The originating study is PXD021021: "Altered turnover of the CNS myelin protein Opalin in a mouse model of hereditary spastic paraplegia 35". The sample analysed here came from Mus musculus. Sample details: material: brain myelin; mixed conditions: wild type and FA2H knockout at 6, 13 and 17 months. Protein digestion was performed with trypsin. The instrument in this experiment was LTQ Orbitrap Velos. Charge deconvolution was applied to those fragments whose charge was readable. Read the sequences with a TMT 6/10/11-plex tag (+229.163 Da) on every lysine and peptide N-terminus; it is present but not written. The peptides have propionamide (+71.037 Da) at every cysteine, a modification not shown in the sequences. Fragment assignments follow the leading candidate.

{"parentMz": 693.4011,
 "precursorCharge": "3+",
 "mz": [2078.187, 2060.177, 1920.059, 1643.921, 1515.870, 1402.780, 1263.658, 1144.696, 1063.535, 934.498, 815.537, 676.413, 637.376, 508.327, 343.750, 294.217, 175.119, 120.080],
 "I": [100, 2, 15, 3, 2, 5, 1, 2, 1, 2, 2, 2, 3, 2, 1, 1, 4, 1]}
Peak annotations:
- 120.08: imm F
- 175.12: y1
- 294.22: b1++
- 343.75: b2++
- 508.33: b5++
- 637.38: b7++
- 676.41: y5
- 815.54: b3
- 934.50: y7
- 1063.54: y8
- 1144.70: b6
- 1263.66: y10
- 1402.78: b8
- 1515.87: b9
- 1643.92: b10
- 2078.19: prec
Likeliest peptide: KVESLEEEIQFLR
Est. probability: 99%
Other candidates: none close
Chemical formula: C88[13C]8H158N20[15N]2O28
Error: -0.5 ppm
Explained intensity: 89%
Observed mass: 2077.181 Da
Residues whose order the peaks leave open: S4-L5, F11-L12